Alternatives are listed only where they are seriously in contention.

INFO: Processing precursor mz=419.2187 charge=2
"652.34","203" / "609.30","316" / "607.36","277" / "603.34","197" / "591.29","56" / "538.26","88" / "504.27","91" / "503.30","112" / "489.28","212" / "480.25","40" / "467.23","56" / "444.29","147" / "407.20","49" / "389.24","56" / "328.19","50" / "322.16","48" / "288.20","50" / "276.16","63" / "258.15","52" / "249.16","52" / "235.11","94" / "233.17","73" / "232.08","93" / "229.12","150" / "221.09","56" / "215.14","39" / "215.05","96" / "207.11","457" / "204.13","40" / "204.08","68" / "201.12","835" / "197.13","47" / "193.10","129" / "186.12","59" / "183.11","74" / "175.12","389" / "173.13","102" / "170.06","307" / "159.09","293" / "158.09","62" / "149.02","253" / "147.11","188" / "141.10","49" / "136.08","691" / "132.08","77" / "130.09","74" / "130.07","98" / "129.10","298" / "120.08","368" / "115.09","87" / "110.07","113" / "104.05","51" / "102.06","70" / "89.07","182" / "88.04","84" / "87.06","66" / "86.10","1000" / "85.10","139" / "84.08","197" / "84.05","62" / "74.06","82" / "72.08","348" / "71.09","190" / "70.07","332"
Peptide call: AYVDLEK
Conf.: confident
Explained intensity: 38%; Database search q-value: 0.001; Protein: Ubiquitin-activating enzyme E1-like (SMACR_07257, A0A8S8ZMW9); Measured neutral mass: 836.423 Da
Peak assignments: 72.08 [V immonium], 84.05 [E-H2O immonium], 84.08 [K-NH3 immonium], 86.10 [L/I immonium], 88.04 [D immonium], 102.06 [E immonium], 129.10 [y1-H2O], 130.09 [y1-NH3], 136.08 [Y immonium], 147.11 [y1], 207.11 [a2], 235.11 [b2], 258.15 [y2-H2O], 276.16 [y2], 328.19 [VDL internal], 389.24 [y3], 504.27 [y4], 603.34 [y5]

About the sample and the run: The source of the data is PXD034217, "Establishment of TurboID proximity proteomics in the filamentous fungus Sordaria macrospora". Organism of origin: Sordaria macrospora. Experimental condition: material: mycelium; medium: Sordaria Westergaard's medium with 50 nM biotin and 40 mg/L arginine; time: 4 days growth; treatment: biotin boost 10 µM, 30 min; extract: biotin affinity purification (Strep-Tactin). Protease used: trypsin. Source instrument: Q Exactive HF. Charge deconvolution was applied to those fragments whose charge was readable.